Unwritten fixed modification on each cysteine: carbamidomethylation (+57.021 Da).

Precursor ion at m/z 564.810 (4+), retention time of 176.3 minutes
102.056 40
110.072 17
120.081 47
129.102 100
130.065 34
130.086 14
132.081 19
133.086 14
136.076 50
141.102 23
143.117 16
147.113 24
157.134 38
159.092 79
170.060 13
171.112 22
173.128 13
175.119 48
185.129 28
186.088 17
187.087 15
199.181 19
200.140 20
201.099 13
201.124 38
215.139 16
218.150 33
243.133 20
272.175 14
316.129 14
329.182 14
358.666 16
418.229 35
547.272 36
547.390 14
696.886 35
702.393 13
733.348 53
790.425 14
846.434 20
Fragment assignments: y1 +K at 147.113, y2 +A at 218.150, y4 +AE at 418.229, y5 +E at 547.272, y6 +W at 733.348, y7 +I at 846.434, b2 +VA at 171.112, y1-H2O at 129.102, y1-NH3 at 130.086, y2-H2O at 200.140, y2-NH3 at 201.124, y3-H2O at 329.182, y6-NH3(2+) at 358.666, b3-H2O(2+) at 141.102, b13-H2O(2+) at 696.886, a2 at 143.117, int. EI-CO at 215.139, int. EI at 243.133, int. WE at 316.129, Imm-E at 102.056, Imm-W at 159.092
Best match: VAKDVEKLIGQ[+0.9840]VEIWEAEAK - 70% or VAKDVEKLIGQVEIWEAEAK with an M+1 precursor - 20%
Either deamidation, or the instrument picked a heavier isotope.
Protein match: Nesprin-2 (SYNE2, Q8WXH0) | Position in protein: 735-754

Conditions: Sample organism: Homo sapiens. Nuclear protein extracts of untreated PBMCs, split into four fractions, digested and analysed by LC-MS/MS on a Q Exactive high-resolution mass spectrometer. Sample details: material: peripheral blood mononuclear cells; treatment: untreated control; extract: nuclear proteins; method: Q Exactive LC-MS/MS. Peptides were produced with trypsin as the protease. Ion dissociation was performed by HCD.